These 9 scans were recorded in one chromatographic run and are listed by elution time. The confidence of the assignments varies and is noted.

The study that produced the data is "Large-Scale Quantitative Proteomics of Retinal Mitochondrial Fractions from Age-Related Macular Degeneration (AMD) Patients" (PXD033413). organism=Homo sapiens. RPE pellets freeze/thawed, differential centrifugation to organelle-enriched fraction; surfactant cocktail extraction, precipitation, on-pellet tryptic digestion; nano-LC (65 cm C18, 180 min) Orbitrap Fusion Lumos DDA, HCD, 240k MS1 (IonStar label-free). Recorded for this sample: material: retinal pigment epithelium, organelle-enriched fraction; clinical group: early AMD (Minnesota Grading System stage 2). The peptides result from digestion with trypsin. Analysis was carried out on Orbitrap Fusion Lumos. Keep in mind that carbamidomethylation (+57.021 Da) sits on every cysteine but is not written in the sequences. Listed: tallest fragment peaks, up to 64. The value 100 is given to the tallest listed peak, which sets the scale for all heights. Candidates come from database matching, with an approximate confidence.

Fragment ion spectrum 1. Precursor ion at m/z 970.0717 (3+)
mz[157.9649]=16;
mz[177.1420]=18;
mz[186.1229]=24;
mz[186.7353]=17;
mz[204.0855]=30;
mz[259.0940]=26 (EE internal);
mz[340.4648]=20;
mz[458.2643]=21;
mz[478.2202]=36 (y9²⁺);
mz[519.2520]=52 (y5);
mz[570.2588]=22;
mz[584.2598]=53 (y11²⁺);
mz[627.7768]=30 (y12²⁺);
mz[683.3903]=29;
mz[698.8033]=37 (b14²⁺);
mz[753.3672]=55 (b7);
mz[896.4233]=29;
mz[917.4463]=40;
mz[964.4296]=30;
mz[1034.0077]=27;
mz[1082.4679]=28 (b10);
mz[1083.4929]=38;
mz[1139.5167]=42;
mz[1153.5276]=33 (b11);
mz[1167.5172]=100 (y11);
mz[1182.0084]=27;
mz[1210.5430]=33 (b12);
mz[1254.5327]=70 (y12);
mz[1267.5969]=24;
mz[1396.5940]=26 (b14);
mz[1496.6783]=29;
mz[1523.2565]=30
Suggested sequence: SPEGPREEEAAGGEEESPDS(+27.99)SPHGEASR (unlikely); alternatively SPEGPREEEAAGGEEESPDSS(+27.99)PHGEASR (unlikely); alternatively SPEGPREEEAAGGEEES(+27.99)PDSSPHGEASR (unlikely)
The fragments leave the site open.

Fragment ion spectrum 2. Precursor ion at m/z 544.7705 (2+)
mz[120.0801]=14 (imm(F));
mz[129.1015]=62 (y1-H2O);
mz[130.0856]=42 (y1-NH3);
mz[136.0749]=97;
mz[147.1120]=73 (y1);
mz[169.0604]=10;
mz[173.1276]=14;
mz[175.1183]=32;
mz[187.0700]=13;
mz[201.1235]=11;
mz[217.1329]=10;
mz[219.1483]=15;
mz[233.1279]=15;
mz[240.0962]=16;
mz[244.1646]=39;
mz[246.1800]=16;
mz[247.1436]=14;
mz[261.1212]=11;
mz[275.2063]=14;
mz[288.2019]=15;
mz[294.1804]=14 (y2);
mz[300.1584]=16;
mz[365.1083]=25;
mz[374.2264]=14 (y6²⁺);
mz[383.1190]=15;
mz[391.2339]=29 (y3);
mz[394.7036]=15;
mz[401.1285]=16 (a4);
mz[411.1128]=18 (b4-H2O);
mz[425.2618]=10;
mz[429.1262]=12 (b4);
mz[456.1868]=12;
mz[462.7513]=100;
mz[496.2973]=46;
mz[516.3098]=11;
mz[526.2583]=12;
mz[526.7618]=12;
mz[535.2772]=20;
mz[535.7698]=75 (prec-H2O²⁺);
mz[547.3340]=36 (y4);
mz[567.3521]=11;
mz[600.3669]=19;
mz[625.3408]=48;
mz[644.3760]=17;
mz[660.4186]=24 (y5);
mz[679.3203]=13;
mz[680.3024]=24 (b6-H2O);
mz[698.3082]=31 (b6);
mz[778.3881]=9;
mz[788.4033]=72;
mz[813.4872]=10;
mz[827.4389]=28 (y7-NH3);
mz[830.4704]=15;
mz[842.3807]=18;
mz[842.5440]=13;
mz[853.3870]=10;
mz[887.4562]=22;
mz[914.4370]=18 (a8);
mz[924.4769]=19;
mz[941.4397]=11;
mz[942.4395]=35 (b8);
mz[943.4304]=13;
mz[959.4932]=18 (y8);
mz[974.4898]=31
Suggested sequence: EDD(-18.01)SIRPFK (likely); alternatively ED(-18.01)DSIRPFK (unlikely)
The fragments leave the site open.
Protein: Epoxide hydrolase 1 (EPHX1, P07099)

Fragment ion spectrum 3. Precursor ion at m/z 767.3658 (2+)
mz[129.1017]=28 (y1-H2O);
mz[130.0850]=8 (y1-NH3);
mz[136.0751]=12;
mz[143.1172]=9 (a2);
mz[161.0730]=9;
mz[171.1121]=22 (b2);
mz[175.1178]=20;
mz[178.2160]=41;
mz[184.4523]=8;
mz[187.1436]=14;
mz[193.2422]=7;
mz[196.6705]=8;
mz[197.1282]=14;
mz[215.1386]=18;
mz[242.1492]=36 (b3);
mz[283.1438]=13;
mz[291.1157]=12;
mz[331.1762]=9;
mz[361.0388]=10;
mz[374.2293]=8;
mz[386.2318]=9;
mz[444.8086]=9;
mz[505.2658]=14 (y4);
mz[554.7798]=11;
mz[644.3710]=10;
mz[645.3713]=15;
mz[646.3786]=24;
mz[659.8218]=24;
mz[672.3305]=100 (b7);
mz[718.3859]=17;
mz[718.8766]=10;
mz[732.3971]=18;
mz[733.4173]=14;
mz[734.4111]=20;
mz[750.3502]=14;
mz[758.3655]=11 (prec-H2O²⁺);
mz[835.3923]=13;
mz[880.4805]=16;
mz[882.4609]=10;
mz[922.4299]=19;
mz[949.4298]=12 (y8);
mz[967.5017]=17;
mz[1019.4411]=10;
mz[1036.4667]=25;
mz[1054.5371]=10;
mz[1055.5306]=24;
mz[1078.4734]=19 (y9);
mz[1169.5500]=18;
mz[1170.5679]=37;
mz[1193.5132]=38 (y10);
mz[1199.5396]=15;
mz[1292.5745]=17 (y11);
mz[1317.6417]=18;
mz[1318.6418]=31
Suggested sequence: LGAVDESLS(+27.99)EETQK (possible); alternatively LGAVDES(+27.99)LSEETQK (possible)
The fragments leave the site open.
Protein: ERO1-like protein alpha (ERO1A, Q96HE7)

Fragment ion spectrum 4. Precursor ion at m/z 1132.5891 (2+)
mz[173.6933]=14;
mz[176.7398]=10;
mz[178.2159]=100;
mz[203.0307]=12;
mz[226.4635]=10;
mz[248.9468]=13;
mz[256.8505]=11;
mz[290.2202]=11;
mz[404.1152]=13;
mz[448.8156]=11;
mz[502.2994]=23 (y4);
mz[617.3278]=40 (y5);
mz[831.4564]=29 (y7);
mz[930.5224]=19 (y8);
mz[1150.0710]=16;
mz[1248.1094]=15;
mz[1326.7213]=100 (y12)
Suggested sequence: VLNGPEGDGVPEAVVTLN(+0.98)NQIK (possible)

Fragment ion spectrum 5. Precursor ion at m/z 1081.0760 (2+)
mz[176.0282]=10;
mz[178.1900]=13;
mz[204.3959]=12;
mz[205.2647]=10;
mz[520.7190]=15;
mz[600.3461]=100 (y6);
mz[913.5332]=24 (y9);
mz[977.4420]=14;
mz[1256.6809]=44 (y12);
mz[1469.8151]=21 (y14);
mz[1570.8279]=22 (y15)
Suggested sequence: LSNYLTNVDDITLVPGTLGR (probable)
Formula: C95H157N25O32
Protein: Autotaxin (ENPP2, Q13822)

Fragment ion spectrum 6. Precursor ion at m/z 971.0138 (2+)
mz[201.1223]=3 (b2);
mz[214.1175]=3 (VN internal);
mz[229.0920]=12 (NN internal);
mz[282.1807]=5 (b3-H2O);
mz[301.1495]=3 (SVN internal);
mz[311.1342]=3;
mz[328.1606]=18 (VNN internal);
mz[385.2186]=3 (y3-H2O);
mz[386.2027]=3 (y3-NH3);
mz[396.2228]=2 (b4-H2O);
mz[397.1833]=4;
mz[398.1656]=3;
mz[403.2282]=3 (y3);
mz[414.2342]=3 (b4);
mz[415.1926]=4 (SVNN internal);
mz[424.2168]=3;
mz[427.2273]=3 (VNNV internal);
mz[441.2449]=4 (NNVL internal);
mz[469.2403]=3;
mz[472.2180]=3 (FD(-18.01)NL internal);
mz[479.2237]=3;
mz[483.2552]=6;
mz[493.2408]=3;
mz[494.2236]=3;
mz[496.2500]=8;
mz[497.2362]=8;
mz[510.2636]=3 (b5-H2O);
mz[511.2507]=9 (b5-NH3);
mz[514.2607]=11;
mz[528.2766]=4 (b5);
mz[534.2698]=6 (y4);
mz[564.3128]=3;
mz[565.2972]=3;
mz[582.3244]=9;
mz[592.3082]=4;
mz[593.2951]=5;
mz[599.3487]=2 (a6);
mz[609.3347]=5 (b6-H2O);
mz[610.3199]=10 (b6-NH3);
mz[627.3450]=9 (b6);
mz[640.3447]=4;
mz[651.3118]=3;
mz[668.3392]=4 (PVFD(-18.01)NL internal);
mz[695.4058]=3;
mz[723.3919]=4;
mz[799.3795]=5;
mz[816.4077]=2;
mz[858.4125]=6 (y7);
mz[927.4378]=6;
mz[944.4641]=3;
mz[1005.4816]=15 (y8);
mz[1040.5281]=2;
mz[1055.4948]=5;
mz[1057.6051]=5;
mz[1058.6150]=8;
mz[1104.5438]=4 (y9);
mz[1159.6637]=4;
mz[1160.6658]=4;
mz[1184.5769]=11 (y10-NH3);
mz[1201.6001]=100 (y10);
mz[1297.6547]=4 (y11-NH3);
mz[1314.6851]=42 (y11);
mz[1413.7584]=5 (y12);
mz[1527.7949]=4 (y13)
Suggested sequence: ISVNNVLPVFD(-18.01)NLMQQK (probable)
Formula: C87H141N23O25S
Protein: Cathepsin D (CTSD, P07339)

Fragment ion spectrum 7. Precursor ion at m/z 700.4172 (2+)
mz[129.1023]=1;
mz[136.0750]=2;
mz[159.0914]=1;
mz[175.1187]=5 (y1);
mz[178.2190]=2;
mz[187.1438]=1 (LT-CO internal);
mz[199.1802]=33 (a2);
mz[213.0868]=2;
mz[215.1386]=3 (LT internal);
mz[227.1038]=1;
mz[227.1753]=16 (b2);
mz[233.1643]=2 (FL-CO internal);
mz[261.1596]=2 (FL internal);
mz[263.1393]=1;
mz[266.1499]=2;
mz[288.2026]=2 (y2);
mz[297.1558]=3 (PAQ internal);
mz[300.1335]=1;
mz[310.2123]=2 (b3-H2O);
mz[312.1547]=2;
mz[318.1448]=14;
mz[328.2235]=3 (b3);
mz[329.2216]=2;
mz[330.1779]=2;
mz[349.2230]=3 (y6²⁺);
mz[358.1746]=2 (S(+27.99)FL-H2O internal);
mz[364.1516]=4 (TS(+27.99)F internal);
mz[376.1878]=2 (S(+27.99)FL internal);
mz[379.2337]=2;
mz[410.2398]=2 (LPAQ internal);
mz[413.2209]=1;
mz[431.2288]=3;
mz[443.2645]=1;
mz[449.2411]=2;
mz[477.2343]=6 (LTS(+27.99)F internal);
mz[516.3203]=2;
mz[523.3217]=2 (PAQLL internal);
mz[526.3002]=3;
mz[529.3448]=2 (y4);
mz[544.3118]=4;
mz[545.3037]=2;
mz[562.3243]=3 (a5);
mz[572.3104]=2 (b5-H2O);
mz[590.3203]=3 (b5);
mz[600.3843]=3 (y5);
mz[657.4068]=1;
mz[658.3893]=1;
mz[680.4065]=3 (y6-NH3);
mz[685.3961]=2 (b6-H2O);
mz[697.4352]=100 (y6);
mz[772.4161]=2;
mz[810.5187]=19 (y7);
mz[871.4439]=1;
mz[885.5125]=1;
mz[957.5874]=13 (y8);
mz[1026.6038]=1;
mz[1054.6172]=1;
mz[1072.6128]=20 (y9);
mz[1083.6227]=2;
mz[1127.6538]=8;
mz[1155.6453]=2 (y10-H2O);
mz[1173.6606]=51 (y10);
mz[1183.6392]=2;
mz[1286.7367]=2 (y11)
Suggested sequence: LLTS(+27.99)FLPAQLLR (probable)
Formula: C66H110N16O17
Protein: Amino acid transporter heavy chain SLC3A2 (SLC3A2, P08195)

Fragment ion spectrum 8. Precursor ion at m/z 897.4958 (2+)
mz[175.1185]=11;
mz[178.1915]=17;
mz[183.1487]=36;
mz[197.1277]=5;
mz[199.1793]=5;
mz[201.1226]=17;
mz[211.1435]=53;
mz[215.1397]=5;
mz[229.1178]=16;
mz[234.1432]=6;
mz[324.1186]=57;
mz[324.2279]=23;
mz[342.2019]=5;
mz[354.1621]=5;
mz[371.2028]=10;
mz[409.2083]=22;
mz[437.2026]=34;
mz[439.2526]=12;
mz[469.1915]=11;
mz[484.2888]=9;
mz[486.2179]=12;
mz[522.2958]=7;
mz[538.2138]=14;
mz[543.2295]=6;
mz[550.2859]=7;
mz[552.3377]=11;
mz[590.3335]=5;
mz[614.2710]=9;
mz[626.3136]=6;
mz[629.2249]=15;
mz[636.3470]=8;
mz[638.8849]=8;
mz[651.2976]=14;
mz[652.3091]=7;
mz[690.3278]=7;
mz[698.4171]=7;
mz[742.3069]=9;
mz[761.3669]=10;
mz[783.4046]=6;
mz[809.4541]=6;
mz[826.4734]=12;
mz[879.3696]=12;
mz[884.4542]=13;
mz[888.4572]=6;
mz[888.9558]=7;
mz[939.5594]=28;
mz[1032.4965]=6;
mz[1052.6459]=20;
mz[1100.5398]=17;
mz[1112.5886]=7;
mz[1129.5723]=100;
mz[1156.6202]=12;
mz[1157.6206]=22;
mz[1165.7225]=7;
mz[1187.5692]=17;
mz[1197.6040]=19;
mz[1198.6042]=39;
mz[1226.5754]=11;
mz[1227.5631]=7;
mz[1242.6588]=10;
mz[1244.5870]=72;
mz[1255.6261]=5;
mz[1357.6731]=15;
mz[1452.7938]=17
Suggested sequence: none found

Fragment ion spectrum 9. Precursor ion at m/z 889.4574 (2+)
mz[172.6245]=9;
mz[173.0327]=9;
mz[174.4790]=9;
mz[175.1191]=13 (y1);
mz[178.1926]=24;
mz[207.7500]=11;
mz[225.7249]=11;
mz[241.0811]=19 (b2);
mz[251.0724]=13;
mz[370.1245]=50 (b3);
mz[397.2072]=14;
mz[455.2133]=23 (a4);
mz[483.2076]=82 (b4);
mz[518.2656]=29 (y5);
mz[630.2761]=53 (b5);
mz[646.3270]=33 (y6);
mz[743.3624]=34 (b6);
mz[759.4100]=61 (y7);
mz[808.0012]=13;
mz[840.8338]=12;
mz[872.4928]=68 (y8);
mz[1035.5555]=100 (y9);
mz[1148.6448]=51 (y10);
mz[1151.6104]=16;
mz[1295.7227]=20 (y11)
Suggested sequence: (-18.01)-EEELFLYLLQSGQAR (likely)